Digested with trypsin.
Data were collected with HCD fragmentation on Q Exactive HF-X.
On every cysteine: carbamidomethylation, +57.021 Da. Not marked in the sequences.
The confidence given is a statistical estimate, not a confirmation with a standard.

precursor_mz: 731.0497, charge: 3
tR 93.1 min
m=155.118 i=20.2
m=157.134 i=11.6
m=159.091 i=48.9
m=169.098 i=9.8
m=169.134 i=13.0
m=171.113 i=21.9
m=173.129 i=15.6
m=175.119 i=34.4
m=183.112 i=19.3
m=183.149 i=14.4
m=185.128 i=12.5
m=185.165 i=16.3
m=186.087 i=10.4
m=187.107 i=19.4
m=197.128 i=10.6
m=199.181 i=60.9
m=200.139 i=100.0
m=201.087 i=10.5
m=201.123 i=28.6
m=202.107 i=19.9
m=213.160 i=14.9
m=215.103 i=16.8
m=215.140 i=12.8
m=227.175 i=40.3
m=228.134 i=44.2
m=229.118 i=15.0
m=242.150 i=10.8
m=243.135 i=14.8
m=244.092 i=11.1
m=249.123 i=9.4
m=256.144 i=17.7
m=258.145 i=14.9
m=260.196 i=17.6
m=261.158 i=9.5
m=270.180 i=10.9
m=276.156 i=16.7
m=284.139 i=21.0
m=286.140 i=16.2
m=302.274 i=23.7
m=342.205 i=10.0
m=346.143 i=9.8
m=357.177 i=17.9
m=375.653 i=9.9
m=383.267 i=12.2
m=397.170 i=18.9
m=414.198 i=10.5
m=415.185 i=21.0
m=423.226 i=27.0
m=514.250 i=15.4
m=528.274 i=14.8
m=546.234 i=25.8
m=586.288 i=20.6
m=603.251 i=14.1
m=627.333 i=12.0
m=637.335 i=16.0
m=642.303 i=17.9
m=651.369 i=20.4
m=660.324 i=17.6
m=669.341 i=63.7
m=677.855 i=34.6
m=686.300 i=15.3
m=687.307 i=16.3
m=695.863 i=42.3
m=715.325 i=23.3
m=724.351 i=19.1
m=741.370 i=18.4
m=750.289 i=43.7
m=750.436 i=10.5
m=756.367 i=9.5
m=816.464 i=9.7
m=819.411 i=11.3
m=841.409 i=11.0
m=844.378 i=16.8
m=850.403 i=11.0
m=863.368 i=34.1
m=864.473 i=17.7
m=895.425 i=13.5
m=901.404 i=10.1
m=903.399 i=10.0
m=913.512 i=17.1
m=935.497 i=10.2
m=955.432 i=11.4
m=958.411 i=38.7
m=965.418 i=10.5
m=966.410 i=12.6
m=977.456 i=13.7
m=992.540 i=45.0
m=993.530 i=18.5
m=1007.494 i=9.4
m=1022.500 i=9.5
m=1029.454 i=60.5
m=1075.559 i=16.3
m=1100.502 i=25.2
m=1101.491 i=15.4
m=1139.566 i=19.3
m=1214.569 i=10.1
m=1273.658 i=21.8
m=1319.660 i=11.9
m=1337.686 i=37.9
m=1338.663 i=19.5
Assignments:
260.196: y(2)
651.369: y(5)
750.436: y(6)
864.473: y(7)
992.540: y(9)
1139.566: y(10)
1337.686: y(12)
669.341: y(12)++
228.134: b(2)
741.370: b(7)
1319.660: y(12)-H2O
660.324: y(12)-H2O++
724.351: b(7)-NH3
200.139: a(2)
286.140: int IDG
346.143: int PTM(+15.99)
Likeliest peptide: NIDGLDILPTM(+15.99)GANVYDILK
Confidence in the match: 0.90
PTMs: oxidation on M11
Elemental formula: C97H159N23O32S
Calculated monoisotopic mass: 2190.1242 Da
Cleavages seen: 9 of 19
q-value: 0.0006
Neutral mass: 2190.127 Da
Residues the ladder does not order: N1-I2, D3-I7, P9-T10, G12-A13, Y16-I18, L19-K20
Probably mixed in: LLPWFDGM(+15.99)LAANEEYFEK (3+), giving b(2) 227.175, y(2) 276.156, y(3) 423.226, y(4) 586.288, y(5) 715.325, y(7) 958.411, y(8) 1029.454